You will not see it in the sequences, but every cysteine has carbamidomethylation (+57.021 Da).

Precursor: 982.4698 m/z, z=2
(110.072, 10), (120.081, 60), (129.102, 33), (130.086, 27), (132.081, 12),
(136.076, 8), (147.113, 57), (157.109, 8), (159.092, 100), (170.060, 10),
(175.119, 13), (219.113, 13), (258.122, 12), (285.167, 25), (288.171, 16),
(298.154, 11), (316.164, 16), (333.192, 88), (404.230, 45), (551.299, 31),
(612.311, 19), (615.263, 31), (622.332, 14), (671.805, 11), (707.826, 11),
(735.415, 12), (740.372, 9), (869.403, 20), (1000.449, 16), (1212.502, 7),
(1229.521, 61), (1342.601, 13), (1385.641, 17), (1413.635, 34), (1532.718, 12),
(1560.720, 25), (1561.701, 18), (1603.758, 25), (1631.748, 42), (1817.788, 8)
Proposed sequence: RQPTEQEMNDLAFAWK, high, 99%
Precursor error: -0.4 ppm
Explained intensity: 88%
Bonds covered: 11 of 15
Protein's organism: Bordetella bronchiseptica
Residues the ladder does not order: R1-Q2, P3-E5, N9-D10
Assignments: immonium F 120.081, y1-18 129.102, y1-17 130.086, y1 147.113, immonium W 159.092, int(AF) 219.113, int(AW) 258.122, b2 285.167, y2-17 316.164, y2 333.192, y3 404.230, y4 551.299, b5 612.311, b10(2+) 615.263, y5 622.332, b11(2+) 671.805, y6 735.415, b6 740.372, b7 869.403, b8 1000.449, b10-17 1212.502, b10 1229.521, b11 1342.601, a12 1385.641, b12 1413.635, a13 1532.718, b13 1560.720, a14 1603.758, b14 1631.748

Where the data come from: Organism of origin: Bordetella bronchiseptica. Sample conditions: material: cells; medium: Stainer-Scholte medium. The protease used was trypsin. Spectrometer: Q Exactive.